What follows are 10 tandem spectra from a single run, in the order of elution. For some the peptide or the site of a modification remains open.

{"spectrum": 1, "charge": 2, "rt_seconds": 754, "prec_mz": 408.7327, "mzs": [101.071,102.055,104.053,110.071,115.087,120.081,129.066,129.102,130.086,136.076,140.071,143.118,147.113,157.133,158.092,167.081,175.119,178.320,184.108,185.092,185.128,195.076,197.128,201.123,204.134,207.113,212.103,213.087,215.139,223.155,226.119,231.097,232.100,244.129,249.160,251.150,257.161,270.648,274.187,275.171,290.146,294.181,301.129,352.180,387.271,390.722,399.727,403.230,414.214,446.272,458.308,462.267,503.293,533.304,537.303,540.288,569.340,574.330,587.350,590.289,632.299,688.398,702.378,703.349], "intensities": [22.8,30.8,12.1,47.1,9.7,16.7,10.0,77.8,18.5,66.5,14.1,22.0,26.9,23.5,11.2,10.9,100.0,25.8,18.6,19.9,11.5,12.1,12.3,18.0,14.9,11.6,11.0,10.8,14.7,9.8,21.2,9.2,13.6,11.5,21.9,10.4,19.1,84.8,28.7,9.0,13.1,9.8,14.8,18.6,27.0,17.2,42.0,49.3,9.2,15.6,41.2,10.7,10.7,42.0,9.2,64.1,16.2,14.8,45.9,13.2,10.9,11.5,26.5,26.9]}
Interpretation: QTEALVR (fairly high, 95%)
Marked peaks: 175.119 (y_1+), 274.187 (y_2+), 387.271 (y_3+), 458.308 (y_4+), 587.350 (y_5+), 294.181 (y_5++), 688.398 (y_6+), 158.092 (y_1-NH3+), 257.161 (y_2-NH3+), 569.340 (y_5-H2O+), 212.103 (b_2-H2O+), 213.087 (b_2-NH3+), 101.071 (a_1+), 399.727 (p-H2O++), 102.055 (E immonium)

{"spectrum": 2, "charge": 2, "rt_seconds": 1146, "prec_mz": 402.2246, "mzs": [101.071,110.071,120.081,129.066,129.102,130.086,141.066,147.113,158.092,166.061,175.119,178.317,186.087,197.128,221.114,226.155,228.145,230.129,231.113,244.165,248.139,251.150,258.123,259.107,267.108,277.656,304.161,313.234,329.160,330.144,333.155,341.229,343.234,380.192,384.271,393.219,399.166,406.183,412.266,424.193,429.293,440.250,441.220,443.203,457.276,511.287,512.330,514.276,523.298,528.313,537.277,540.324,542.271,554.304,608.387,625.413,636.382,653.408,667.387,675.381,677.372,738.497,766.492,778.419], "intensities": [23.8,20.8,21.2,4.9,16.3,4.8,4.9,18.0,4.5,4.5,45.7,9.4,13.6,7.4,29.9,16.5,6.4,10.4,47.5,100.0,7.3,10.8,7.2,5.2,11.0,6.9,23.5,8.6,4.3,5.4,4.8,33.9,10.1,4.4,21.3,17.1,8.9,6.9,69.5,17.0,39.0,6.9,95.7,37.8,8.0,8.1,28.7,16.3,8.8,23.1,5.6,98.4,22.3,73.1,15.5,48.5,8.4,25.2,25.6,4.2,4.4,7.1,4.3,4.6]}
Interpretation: QFANVPK (high, 98%)
Marked peaks: 147.113 (y_1+), 244.165 (y_2+), 343.234 (y_3+), 457.276 (y_4+), 528.313 (y_5+), 675.381 (y_6+), 129.102 (y_1-H2O+), 130.086 (y_1-NH3+), 226.155 (y_2-H2O+), 440.250 (y_4-NH3+), 511.287 (y_5-NH3+), 258.123 (b_2-H2O+), 259.107 (b_2-NH3+), 329.160 (b_3-H2O+), 330.144 (b_3-NH3+), 443.203 (b_4-H2O+), 542.271 (b_5-H2O+), 101.071 (a_1+), 248.139 (a_2+), 393.219 (p-H2O++), 333.155 (internal FAN), 120.081 (F immonium)
Likely interfering peptide: RALAQIIHER (3+), giving 175.119 (y_1+), 228.145 (b_2+), 304.161 (y_2+), 341.229 (b_3+), 412.266 (b_4+), 441.220 (y_3+), 540.324 (b_5+), 554.304 (y_4+), 653.408 (b_6+), 667.387 (y_5+), 766.492 (b_7+)

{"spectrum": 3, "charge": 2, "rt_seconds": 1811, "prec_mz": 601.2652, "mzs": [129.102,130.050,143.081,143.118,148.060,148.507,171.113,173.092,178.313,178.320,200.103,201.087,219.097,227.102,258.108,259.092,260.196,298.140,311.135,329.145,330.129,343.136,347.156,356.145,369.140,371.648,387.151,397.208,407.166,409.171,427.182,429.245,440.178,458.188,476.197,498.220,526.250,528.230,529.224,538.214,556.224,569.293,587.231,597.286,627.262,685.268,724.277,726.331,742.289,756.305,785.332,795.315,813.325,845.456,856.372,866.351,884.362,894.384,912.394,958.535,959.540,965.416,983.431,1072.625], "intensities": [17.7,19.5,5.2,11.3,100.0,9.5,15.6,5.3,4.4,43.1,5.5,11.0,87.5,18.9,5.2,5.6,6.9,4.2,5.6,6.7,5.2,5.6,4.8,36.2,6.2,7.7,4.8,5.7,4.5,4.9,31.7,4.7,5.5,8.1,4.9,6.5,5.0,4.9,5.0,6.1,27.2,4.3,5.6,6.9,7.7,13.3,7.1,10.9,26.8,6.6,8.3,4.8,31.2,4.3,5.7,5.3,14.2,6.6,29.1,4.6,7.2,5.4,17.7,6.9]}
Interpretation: VAPEEAEEGAAE (fairly high, 90%) or VAPEAEEEGAAE (very low, 5%)
Another sequence also explains some of the peaks.
Marked peaks (top candidate): 148.060 (y_1+), 219.097 (y_2+), 347.156 (y_4+), 476.197 (y_5+), 171.113 (b_2+), 397.208 (b_4+), 526.250 (b_5+), 597.286 (b_6+), 726.331 (b_7+), 912.394 (b_9+), 983.431 (b_10+), 130.050 (y_1-H2O+), 201.087 (y_2-H2O+), 329.145 (y_4-H2O+), 458.188 (y_5-H2O+), 587.231 (y_6-H2O+), 894.384 (b_9-H2O+), 965.416 (b_10-H2O+), 143.118 (a_2+), 569.293 (a_6+), 143.081 (internal AA), 200.103 (internal GAA), 227.102 (internal PE), 258.108 (internal EGA), 259.092 (internal EE), 298.140 (internal APE), 330.129 (internal EEA), 356.145 (internal PEE), 387.151 (internal AEEG), 427.182 (internal APEE), 556.224 (internal PEEAE), 685.268 (internal PEEAEE)

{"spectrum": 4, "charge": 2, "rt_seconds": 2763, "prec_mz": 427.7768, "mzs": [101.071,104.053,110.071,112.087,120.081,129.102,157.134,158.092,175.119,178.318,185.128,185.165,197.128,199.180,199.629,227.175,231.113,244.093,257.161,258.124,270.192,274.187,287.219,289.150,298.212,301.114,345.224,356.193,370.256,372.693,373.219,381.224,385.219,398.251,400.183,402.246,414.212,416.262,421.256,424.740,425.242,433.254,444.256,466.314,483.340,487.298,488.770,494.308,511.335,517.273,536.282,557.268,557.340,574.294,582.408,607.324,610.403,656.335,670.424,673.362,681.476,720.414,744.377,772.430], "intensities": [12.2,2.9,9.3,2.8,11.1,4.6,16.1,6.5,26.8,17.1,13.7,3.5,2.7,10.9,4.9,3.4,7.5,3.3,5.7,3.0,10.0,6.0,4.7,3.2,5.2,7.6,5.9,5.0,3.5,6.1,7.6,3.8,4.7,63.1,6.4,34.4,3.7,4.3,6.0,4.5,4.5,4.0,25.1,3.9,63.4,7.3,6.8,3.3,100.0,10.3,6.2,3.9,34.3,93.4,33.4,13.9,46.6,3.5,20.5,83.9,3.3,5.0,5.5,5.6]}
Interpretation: ALILAPTR (medium, 70%) or ALIIAPTR (very low, 10%)
Leucine and isoleucine cannot be told apart here.
Marked peaks (top candidate): 175.119 (y_1+), 373.219 (y_3+), 444.256 (y_4+), 557.340 (y_5+), 670.424 (y_6+), 185.128 (b_2+), 298.212 (b_3+), 158.092 (y_1-NH3+), 356.193 (y_3-NH3+), 157.134 (a_2+), 112.087 (R-NH3 immonium)
Likely interfering peptide: RLQLVVGDQVR (3+), giving 270.192 (b_2+), 274.187 (y_2+), 398.251 (b_3+), 402.246 (y_3+), 511.335 (b_4+), 517.273 (y_4+), 574.294 (y_5+), 610.403 (b_5+), 673.362 (y_6+), 772.430 (y_7+)

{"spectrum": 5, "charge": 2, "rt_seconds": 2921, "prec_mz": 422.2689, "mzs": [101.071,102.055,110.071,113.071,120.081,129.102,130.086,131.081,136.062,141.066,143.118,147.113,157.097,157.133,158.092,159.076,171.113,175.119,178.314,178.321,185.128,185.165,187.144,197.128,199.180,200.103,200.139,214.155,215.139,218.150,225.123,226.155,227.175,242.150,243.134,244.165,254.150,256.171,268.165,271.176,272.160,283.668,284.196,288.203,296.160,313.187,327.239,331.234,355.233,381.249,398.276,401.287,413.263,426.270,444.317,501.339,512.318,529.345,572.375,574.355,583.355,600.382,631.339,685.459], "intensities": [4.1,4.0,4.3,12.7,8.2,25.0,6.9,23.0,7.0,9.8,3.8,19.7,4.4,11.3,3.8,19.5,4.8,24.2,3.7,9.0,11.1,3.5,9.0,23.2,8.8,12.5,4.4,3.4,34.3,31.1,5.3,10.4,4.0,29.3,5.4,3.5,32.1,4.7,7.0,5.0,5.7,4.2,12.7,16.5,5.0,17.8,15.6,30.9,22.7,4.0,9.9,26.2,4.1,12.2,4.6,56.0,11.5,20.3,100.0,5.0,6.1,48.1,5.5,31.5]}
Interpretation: GTIAGILAK (high, 99%)
Marked peaks: 147.113 (y_1+), 218.150 (y_2+), 331.234 (y_3+), 444.317 (y_4+), 501.339 (y_5+), 572.375 (y_6+), 685.459 (y_7+), 159.076 (b_2+), 272.160 (b_3+), 129.102 (y_1-H2O+), 130.086 (y_1-NH3+), 200.139 (y_2-H2O+), 141.066 (b_2-H2O+), 254.150 (b_3-H2O+), 131.081 (a_2+), 244.165 (a_3+), 413.263 (p-H2O++), 143.118 (internal GI-CO), 157.133 (internal IA-CO), 171.113 (internal GI), 185.128 (internal IA), 187.144 (internal TI-CO), 197.128 (internal TI-H2O), 199.180 (internal IL-CO), 215.139 (internal TI), 227.175 (internal IL), 242.150 (internal IAG), 284.196 (internal GIL), 355.233 (internal IAGI)

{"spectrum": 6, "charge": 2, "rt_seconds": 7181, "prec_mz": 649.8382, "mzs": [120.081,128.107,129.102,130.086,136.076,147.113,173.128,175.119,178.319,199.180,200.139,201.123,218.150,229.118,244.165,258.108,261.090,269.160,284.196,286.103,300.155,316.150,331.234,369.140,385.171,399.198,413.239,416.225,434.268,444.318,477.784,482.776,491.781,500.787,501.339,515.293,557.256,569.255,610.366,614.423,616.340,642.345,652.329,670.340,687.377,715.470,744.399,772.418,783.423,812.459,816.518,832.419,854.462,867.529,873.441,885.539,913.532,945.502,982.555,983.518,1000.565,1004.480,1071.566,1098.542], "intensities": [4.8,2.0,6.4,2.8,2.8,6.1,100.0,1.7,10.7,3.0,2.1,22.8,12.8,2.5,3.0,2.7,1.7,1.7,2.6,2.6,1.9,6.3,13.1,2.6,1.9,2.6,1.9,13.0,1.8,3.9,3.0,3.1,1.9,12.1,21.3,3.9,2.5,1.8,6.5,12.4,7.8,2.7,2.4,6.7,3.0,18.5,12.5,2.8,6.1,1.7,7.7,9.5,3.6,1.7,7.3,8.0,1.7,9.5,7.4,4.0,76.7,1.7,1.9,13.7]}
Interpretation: unassigned

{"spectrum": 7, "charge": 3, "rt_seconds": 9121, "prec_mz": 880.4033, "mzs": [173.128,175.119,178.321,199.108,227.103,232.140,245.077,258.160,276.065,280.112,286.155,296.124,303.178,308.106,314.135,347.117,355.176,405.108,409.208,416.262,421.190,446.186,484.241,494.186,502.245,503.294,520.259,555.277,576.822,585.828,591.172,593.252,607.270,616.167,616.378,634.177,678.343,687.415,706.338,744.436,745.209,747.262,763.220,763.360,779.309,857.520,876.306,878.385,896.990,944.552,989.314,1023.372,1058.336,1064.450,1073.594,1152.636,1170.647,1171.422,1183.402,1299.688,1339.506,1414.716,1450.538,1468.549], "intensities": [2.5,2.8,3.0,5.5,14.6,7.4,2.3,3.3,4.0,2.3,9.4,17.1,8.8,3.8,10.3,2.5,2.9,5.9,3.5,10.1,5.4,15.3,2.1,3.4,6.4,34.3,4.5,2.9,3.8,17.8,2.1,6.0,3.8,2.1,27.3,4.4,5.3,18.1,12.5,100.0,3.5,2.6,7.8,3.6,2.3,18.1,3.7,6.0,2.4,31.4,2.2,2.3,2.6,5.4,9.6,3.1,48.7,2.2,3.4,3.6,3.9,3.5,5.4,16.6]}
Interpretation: unassigned
Several fragments fit a peptide of similar m/z: VWC(+57.02)FLGDGEC(+57.02)DEPESLGAISLAGR (3+), giving 175.119 (y_1+), 232.140 (y_2+), 286.155 (b_2+), 303.178 (y_3+), 416.262 (y_4+), 446.186 (b_3+), 503.294 (y_5+), 593.252 (b_4+), 616.378 (y_6+), 687.415 (y_7+), 706.338 (b_5+), 744.436 (y_8+), 763.360 (b_6+), 857.520 (y_9+), 878.385 (b_7+), 944.552 (y_10+), 1064.450 (b_9+), 1073.594 (y_11+), 1170.647 (y_12+), 1299.688 (y_13+), 1339.506 (b_11+), 1414.716 (y_14+), 1468.549 (b_12+)

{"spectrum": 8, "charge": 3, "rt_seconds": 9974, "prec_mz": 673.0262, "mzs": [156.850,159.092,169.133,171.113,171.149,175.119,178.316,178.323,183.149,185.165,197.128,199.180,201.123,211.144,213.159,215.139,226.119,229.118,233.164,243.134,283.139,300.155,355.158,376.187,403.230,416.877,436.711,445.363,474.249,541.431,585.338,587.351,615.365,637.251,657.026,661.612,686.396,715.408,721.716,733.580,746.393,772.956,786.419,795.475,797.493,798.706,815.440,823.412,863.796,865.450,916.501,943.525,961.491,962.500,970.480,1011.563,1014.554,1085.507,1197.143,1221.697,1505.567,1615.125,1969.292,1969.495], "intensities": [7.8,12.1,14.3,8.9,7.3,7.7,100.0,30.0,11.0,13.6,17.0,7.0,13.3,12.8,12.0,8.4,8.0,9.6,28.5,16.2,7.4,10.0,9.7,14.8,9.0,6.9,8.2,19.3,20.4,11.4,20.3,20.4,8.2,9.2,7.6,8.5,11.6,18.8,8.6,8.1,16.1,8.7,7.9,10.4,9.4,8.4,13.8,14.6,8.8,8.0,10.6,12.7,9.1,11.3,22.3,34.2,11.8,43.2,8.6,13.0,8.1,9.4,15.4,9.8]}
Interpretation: no confident match

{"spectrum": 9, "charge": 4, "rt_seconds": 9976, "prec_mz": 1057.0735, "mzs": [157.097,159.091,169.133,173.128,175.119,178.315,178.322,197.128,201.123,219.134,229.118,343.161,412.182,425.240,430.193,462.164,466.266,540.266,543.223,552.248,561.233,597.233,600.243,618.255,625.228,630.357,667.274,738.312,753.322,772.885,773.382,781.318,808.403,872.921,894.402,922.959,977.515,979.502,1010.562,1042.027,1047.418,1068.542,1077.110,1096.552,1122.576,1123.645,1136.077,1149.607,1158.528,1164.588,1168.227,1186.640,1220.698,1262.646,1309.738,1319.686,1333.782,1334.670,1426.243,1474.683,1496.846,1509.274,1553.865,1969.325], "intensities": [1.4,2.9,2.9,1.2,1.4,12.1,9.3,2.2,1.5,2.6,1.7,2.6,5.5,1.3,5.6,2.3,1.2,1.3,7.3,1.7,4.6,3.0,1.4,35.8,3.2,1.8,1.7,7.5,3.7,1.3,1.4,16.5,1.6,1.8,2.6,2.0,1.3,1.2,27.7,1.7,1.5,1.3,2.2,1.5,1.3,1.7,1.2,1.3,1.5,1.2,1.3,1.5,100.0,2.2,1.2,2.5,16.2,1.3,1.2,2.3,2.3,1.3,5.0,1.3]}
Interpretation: no confident match

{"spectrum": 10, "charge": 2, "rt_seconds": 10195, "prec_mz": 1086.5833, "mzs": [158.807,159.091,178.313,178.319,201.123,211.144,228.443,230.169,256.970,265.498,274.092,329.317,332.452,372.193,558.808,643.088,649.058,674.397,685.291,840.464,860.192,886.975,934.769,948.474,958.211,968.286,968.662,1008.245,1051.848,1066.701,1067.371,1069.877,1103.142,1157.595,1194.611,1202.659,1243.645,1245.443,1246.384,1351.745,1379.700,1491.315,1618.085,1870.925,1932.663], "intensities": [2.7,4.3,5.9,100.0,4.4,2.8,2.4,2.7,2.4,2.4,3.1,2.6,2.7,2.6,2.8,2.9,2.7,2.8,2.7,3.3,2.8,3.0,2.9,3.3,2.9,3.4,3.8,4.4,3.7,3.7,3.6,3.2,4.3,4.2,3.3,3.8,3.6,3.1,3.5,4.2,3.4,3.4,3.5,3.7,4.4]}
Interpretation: unassigned

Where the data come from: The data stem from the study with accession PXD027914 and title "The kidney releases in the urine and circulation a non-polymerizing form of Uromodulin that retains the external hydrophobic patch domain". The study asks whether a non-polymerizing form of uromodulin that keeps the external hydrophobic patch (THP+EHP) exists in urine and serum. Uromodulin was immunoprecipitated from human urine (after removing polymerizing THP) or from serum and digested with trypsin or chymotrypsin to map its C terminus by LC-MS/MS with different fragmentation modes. The sample: organism: Homo sapiens; method: Orbitrap Fusion Lumos, trypsin digest, EThcD. Protease for the digest: trypsin. Fragmented using HCD.